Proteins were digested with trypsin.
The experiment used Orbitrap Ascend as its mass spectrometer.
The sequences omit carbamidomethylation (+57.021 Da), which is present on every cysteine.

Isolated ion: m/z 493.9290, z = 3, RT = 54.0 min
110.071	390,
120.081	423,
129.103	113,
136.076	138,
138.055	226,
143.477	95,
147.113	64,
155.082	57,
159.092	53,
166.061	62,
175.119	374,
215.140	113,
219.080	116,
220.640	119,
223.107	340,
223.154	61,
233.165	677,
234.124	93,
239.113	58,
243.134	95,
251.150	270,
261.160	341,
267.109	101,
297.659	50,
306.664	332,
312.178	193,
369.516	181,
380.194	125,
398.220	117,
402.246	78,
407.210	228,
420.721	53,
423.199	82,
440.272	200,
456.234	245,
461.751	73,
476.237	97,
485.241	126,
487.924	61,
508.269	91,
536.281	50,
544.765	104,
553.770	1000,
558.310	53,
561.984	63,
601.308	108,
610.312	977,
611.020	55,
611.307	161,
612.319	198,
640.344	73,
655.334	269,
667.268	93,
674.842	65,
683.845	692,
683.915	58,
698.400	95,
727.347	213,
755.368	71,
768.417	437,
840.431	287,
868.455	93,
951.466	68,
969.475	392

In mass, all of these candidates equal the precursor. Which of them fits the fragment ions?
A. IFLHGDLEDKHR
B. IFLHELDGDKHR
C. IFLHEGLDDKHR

IFLHELDGDKHR, labeled B.

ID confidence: high
Peak annotations: 175.119 is y1; 312.178 is y2; 440.272 is y3; 220.640 is y3 2+; 612.319 is y5; 306.664 is y5 2+; 727.347 is y6; 840.431 is y7; 420.721 is y7 2+; 969.475 is y8; 485.241 is y8 2+; 553.770 is y9 2+; 369.516 is y9 3+; 610.312 is y10 2+; 407.210 is y10 3+; 683.845 is y11 2+; 456.234 is y11 3+; 261.160 is b2; 640.344 is b5; 868.455 is b7; 297.659 is y5-H2O 2+; 951.466 is y8-H2O; 476.237 is y8-H2O 2+; 544.765 is y9-H2O 2+; 601.308 is y10-H2O 2+; 674.842 is y11-H2O 2+; 233.165 is a2; 487.924 is prec-H2O 3+; 215.140 is int(EL-CO); 223.154 is int(LH-CO); 239.113 is int(HE-CO); 243.134 is int(EL); 251.150 is int(LH); 267.109 is int(HE); 380.194 is int(LHE); 398.220 is int(FLH); 110.071 is imm(H); 120.081 is imm(F)